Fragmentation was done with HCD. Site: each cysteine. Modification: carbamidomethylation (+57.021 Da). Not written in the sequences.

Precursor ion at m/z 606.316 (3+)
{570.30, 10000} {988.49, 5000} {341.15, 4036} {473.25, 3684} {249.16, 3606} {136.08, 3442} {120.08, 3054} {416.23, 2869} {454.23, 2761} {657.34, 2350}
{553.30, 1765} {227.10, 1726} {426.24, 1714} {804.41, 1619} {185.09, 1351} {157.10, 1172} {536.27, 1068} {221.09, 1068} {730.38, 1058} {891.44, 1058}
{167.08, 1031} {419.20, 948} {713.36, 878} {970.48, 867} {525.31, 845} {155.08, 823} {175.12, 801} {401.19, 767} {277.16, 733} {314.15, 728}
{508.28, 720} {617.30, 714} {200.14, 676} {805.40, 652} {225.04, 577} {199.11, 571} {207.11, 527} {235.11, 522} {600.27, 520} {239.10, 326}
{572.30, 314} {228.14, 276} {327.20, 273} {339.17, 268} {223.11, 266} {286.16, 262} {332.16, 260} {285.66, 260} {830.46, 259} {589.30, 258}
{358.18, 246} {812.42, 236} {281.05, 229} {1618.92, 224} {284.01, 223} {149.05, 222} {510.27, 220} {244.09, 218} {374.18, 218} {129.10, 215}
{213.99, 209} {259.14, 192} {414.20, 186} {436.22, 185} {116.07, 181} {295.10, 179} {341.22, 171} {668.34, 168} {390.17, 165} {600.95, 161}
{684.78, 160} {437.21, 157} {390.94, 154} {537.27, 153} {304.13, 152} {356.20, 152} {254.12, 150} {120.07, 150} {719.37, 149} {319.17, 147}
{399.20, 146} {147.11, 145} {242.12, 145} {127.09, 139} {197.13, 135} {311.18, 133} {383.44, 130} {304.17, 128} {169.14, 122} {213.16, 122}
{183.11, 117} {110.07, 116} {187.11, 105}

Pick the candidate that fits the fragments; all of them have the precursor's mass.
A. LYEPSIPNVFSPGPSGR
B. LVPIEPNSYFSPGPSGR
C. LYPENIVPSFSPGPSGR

Choice C (LYPENIVPSFSPGPSGR). Counting the matched b and y ions gives 9 for A, 9 for B and 13 for C.

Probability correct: 99%
Ions assigned: F immonium (120.08) | int PG-CO (127.09) | Y immonium (136.08) | int PG (155.08) | int PS-CO (157.10) | int PS-H2O (167.08) | int VP-CO (169.14) | y1 (175.12) | int PS (185.09) | int VP (197.13) | int PE-CO (199.11) | int NI-CO (200.14) | int SF-CO (207.11) | int IV (213.16) | int PE (227.10) | int NI (228.14) | int SF (235.11) | int SPG (242.12) | int EN (244.09) | a2 (249.16) | b2-H2O (259.14) | b2 (277.16) | y6 2+ (285.66) | int PSF-H2O (314.15) | y3 (319.17) | int NIV (327.20) | int PSF (332.16) | int SPGP (339.17) | int PEN (341.15) | b3-H2O (356.20) | int YPE (390.17) | y4-NH3 (399.20) | y4 (416.23) | int PSFS (419.20) | int PENI (454.23) | y5 (473.25) | int PENIV (553.30) | y6 (570.30) | a5 (589.30) | b5-NH3 (600.27) | b5 (617.30) | y7 (657.34) | b6-NH3 (713.36) | b6 (730.38) | y8 (804.41) | b7-NH3 (812.42) | y9 (891.44) | y10-H2O (970.48) | y10 (988.49)